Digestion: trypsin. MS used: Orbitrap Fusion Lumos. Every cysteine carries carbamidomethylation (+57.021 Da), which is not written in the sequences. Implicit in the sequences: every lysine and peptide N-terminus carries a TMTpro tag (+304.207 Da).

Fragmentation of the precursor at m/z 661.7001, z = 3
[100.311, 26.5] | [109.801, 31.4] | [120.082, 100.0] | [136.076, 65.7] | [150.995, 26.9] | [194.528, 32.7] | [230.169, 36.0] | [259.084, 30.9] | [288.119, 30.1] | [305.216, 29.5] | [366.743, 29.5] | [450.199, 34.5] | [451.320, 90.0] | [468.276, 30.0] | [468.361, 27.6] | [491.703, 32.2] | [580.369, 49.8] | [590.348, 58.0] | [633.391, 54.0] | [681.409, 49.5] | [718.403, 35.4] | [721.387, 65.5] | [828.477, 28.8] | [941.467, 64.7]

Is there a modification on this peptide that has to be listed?
Modifications to report: none.

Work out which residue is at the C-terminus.
Lysine (K)

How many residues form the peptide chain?
11 amino acid residues.

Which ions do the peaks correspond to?
120.082,Imm-F
136.076,Imm-Y
305.216,tag ion
451.320,y1
681.409,y3
721.387,b3
828.477,y4
941.467,b5

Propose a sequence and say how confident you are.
{"WTEYGLTFTEK": "near certain"}

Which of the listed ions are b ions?
b3 and b5.